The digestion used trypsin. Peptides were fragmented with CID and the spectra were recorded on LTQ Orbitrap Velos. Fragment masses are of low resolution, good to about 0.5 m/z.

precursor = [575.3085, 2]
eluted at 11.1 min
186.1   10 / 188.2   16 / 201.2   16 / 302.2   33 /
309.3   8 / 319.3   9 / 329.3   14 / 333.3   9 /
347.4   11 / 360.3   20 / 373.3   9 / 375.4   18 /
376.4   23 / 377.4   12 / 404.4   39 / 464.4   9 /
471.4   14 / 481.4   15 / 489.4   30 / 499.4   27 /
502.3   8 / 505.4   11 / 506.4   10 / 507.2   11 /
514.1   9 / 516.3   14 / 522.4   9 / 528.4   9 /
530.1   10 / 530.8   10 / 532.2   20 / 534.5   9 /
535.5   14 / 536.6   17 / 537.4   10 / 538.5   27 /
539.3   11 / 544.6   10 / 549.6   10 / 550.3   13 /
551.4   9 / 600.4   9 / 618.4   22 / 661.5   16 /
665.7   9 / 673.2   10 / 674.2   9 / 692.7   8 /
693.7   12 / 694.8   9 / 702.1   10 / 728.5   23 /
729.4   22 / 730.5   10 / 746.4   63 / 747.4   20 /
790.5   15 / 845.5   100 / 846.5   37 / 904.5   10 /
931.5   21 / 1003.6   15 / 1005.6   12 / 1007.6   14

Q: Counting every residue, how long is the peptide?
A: Residues: 7.

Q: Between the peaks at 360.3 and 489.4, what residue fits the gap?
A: For a gap of 129.1, the match is glutamate (E), with residue mass 129.0.

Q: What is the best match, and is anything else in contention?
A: [iTRAQ8plex]-VQEENAR
P(correct): 95%

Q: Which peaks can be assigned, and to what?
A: {"360.3": "y3 +NAR", "489.4": "y4 +E", "618.4": "y5 +E", "746.4": "y6 +Q", "404.4": "b1 +[iTRAQ8plex]-V", "661.5": "b3 +QE", "790.5": "b4 +E", "904.5": "b5 +N", "600.4": "y5-18", "376.4": "a1", "747.4": "y6+i"}